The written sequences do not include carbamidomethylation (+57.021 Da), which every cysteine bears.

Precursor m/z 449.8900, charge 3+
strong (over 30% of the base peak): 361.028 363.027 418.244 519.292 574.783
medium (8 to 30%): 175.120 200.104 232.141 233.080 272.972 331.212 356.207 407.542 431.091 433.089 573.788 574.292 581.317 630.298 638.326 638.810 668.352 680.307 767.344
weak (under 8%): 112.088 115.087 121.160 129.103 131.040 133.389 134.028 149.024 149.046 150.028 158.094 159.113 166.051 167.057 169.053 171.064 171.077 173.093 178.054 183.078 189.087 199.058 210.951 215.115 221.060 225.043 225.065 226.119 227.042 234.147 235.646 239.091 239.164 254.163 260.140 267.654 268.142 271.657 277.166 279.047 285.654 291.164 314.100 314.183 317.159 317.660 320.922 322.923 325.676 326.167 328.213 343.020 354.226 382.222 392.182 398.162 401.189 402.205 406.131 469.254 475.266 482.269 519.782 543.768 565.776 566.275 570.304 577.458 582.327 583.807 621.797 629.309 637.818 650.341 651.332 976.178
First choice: AQRPQSCTSVGR selected as M+1 (75%) or AQRPQ(deam)SCTSVGR (15%)
Deamidation and a 13C precursor both add about 1 Da.
Protein's organism: Homo sapiens
What each peak is (best match): 175.12 = y1 | 232.14 = y2 | 331.21 = y3 | 418.24 = y4 | 519.29 = y5 | 574.29 = y10^2 | 638.33 = y11^2 | 200.10 = b2 | 356.21 = b3 | 581.32 = b5 | 291.16 = b5^2 | 668.35 = b6 | 158.09 = y1-NH3 | 215.12 = y2-NH3 | 314.18 = y3-NH3 | 565.78 = y10-NH3^2 | 629.31 = y11-H2O^2 | 183.08 = b2-NH3 | 650.34 = b6-H2O | 651.33 = b6-NH3 | 325.68 = b6-H2O^2 | 326.17 = b6-NH3^2 | 328.21 = a3 | 382.22 = QRP internal | 469.25 = RPQS internal | 112.09 = immonium R-NH3 | 566.28 = y10-NH3^2 M+1

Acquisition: Taxon: Homo sapiens. Digestion enzyme: trypsin. Fragmentation = HCD.